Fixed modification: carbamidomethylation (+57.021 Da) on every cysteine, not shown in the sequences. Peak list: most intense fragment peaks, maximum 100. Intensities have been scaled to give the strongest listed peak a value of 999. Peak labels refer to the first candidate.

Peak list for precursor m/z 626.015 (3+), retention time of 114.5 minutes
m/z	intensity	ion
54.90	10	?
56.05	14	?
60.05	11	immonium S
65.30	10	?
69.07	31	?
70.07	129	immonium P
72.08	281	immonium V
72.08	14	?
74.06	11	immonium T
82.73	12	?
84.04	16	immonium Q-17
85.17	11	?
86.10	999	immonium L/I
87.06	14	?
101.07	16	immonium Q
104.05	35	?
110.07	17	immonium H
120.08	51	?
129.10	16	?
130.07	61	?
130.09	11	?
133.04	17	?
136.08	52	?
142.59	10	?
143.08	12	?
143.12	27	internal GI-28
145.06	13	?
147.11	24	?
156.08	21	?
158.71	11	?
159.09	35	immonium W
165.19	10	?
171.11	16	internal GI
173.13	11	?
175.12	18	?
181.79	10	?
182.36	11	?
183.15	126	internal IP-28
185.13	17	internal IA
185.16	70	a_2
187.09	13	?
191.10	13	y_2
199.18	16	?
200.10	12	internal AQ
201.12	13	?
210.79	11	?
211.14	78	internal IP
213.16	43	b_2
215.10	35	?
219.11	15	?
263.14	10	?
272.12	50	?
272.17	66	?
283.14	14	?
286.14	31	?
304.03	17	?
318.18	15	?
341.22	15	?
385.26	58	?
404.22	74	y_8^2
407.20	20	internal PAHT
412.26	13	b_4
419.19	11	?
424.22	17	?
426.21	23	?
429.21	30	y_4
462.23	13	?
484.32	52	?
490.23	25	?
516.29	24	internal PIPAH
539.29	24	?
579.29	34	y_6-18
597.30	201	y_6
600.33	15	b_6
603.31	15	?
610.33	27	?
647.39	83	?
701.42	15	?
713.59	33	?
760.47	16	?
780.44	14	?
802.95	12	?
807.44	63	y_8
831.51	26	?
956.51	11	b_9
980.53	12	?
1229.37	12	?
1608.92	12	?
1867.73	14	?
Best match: VIAQSTLWGIPIPAHTTA
Assignment confidence: 85%
Next best: anything else - 15%
Modified residues: none | Neutral mass: 1875.023 Da | Residues whose order the peaks leave open: V1-I2, A3-Q4, S5-T6, L7-G9, P11-I12, P13-A14, H15-T16, T17-A18

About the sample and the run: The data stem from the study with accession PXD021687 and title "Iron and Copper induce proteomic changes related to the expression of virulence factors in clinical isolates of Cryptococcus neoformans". The sample material stems from Cryptococcus neoformans VNI. Experimental condition: strain: clinical isolate 2807 (VNI); material: cytoplasmic protein extract of yeast cells; medium: minimal medium. Cleavage enzyme: trypsin. Instrument used: Q Exactive HF.